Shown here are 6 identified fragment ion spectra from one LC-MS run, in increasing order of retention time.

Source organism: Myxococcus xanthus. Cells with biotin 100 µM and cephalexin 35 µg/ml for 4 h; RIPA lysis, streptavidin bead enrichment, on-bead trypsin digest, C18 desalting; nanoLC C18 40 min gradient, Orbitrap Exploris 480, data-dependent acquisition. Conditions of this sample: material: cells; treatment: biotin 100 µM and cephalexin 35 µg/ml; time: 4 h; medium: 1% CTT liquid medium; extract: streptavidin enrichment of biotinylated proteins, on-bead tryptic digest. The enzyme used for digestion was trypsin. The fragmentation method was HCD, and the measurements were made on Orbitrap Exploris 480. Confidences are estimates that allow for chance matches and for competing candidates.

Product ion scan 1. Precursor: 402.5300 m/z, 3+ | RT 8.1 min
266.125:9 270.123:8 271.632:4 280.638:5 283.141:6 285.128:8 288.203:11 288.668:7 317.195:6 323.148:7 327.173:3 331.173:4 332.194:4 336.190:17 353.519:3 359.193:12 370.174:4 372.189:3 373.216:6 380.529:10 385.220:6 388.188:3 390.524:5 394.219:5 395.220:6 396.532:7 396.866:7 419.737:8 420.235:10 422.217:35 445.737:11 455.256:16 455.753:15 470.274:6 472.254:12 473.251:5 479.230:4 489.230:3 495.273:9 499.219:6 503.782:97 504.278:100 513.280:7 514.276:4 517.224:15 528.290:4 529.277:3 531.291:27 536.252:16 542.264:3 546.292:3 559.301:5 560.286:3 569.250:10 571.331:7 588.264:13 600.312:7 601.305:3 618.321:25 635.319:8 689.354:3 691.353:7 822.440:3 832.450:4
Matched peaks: [(288.203, "y(2) +IR"), (531.291, "y(4) +EN"), (618.321, "y(5) +S"), (689.354, "y(6) +A"), (388.188, "b(4)"), (517.224, "b(5) +E"), (588.264, "b(6) +A"), (385.220, "y(3)-NH3"), (513.280, "y(4)-H2O"), (600.312, "y(5)-H2O"), (283.141, "b(3)-H2O"), (370.174, "b(4)-H2O"), (499.219, "b(5)-H2O"), (489.230, "a(5)"), (396.532, "precursor-H2O^3"), (396.866, "precursor-H2O^3 M+1")]
Potential peptides:
1) DGKSEASENIR | 0.99
Chemical formula: C47H80N16O21; From protein: Carbonic anhydrase (MXAN_0617, Q1DEN8)

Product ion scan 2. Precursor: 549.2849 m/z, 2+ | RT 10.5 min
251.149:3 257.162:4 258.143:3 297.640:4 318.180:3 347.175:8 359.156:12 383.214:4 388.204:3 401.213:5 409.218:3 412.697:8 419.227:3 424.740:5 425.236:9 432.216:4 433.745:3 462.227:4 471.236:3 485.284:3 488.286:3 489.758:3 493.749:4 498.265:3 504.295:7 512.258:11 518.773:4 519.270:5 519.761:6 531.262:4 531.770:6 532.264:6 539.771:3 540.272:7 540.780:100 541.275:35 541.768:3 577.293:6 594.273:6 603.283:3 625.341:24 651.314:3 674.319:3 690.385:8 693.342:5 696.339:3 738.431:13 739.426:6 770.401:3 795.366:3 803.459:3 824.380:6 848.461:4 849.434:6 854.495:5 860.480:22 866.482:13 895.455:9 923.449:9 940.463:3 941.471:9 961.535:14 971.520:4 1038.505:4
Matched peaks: [(504.295, "y(4)"), (770.401, "y(6) +HE"), (941.471, "y(8) +GN"), (471.236, "y(8)^2"), (594.273, "b(5)"), (297.640, "b(5)^2"), (693.342, "b(6) +V"), (347.175, "b(6)^2"), (824.380, "b(7) +M"), (412.697, "b(7)^2"), (923.449, "b(8) +V"), (462.227, "b(8)^2"), (257.162, "y(2)-NH3"), (388.204, "y(3)-NH3"), (895.455, "a(8)"), (540.272, "precursor-H2O^2"), (540.780, "precursor-NH3^2")]
Potential peptides:
1) RGNHEVMVR | 0.99
Chemical formula: C44H76N18O13S
Probable co-eluting peptide: HTGIIGTTGGGK, charge 2, m/z 549.80; its peaks: b(4) 409.218, y(5) 419.227, y(7) 577.293, y(9) 803.459, y(10) 860.480, y(11) 961.535

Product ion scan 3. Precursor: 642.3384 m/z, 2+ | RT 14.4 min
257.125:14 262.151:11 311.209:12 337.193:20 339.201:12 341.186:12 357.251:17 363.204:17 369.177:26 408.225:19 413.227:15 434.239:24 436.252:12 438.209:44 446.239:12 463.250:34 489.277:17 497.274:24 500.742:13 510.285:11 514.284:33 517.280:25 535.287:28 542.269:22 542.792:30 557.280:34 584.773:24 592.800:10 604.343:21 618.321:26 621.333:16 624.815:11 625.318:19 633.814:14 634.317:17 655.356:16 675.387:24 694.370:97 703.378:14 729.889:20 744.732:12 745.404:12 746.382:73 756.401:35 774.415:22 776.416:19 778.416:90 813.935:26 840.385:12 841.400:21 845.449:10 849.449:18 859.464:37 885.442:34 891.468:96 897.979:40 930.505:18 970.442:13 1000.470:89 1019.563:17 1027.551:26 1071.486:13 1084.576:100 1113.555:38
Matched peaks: [(262.151, "y(2) +SR"), (489.277, "y(4) +NL"), (618.321, "y(5) +E"), (746.382, "y(6) +Q"), (859.464, "y(7) +L"), (930.505, "y(8) +A"), (1027.551, "y(9) +P"), (514.284, "y(9)^2"), (1084.576, "y(10) +G"), (542.792, "y(10)^2"), (257.125, "b(3) +AQG"), (339.201, "internal-GPAL")]
Potential peptides:
1) AQGPALQENLSR | 0.99
Chemical formula: C53H90N18O19; From protein: Amino acid adenylation domain-containing protein (HNV28_02940, A0A7Y4IDZ1)

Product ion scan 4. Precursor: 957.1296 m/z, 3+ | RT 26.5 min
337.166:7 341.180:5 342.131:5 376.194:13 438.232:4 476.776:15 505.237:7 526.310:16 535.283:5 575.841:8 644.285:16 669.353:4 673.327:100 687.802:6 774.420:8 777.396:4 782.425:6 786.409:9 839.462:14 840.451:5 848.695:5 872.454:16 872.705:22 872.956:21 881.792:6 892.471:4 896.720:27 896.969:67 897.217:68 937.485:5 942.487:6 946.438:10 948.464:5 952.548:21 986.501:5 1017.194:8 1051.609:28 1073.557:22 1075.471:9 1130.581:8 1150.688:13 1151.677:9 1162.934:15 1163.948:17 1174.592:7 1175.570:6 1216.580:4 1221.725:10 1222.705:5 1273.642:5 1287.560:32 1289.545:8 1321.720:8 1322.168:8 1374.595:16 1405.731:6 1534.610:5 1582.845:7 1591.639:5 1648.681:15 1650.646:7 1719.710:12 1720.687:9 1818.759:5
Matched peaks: [(376.194, "y(3) +SNR"), (505.237, "y(4) +E"), (673.327, "y(6) +PA"), (337.166, "y(6)^2"), (786.409, "y(7) +I"), (946.438, "y(8) +C[+57.0215]"), (1075.471, "y(9) +E"), (1287.560, "y(11) +PD"), (644.285, "y(11)^2"), (1374.595, "y(12) +S"), (687.802, "y(12)^2"), (1534.610, "y(13) +C[+57.0215]"), (1591.639, "y(14) +G"), (1648.681, "y(15) +G"), (1719.710, "y(16) +A"), (1818.759, "y(17) +V"), (669.353, "b(7)"), (839.462, "b(9) +IG"), (952.548, "b(10) +L"), (476.776, "b(10)^2"), (1051.609, "b(11) +V"), (526.310, "b(11)^2"), (1150.688, "b(12) +V"), (575.841, "b(12)^2"), (1221.725, "b(13) +A"), (1582.845, "b(17)"), (840.451, "b(18)^2 +P"), (342.131, "internal-PDE")]
Potential peptides:
1) AGLKPSDIGLVVAGGC[+57.0215]SPDEC[+57.0215]IPAESNR | 0.99
Chemical formula: C119H197N35O43S2

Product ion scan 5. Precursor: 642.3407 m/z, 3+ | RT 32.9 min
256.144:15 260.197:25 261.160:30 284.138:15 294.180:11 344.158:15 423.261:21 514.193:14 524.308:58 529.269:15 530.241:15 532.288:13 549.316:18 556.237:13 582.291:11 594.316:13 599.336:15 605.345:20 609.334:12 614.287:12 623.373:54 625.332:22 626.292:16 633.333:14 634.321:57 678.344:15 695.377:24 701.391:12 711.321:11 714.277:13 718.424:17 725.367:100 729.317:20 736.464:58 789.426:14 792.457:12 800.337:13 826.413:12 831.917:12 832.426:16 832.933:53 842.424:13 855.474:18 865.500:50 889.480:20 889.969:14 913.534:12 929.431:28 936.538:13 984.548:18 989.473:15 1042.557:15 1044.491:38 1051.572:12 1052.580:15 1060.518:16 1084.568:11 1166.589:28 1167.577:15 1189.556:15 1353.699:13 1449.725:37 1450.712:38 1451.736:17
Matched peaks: [(260.197, "y(2) +LK"), (423.261, "y(3) +Y"), (524.308, "y(4) +T"), (623.373, "y(5) +V"), (736.464, "y(6) +L"), (865.500, "y(7) +E"), (936.538, "y(8) +A"), (1051.572, "y(9) +D"), (1166.589, "y(10) +D"), (1449.725, "y(12) +PW"), (725.367, "y(12)^2"), (789.426, "y(13)^2 +K"), (832.933, "y(14)^2 +S"), (889.480, "y(15)^2 +I"), (261.160, "b(2) +FI"), (989.473, "b(8)"), (1060.518, "b(9) +A"), (1189.556, "b(10) +E"), (889.969, "b(15)^2"), (256.144, "internal-PW-CO"), (284.138, "internal-PW"), (514.193, "internal-PWDD"), (714.277, "internal-PWDDAE")]
Potential peptides:
1) FISKPWDDAELVTYLK | 0.99
Chemical formula: C92H137N19O26

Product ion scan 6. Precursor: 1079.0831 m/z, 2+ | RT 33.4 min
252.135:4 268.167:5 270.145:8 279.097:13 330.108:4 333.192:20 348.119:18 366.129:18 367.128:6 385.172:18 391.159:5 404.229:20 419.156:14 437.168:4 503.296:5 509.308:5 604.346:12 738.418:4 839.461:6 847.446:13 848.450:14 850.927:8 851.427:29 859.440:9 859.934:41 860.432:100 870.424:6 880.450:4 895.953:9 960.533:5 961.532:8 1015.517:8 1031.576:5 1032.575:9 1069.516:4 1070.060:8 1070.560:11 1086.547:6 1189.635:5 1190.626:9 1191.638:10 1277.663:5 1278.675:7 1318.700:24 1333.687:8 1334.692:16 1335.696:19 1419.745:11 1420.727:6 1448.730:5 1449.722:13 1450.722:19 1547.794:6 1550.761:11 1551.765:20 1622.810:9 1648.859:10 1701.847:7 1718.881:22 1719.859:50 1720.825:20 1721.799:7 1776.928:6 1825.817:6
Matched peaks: [(880.450, "y(8)"), (1318.700, "y(12)"), (1419.745, "y(13) +T"), (1547.794, "y(14) +Q"), (1648.859, "y(15) +T"), (1776.928, "y(16) +Q"), (268.167, "b(3) +VPA"), (509.308, "b(5) +IQ"), (738.418, "b(7) +TQ"), (839.461, "b(8) +T"), (1031.576, "b(10)-H2O"), (1032.575, "b(10)-NH3"), (1070.060, "precursor-H2O^2"), (1070.560, "precursor-NH3^2")]
Potential peptides:
1) VPAIQTQTPIEVTEIASGFR | 0.90
Chemical formula: C96H157N25O31; From protein: Lipoprotein (MXAN_2188, Q1DAB2)
Probable co-eluting peptide: YDSAPATDGSGTALGWTVAWK, charge 2, m/z 1077.51; its peaks: b(2) 279.097, y(2) 333.192, b(3) 366.129, y(3) 404.229, b(4) 437.168, y(4) 503.296, y(5) 604.346, y(7) 847.446, y(8) 960.533, y(11) 1189.635, y(13) 1333.687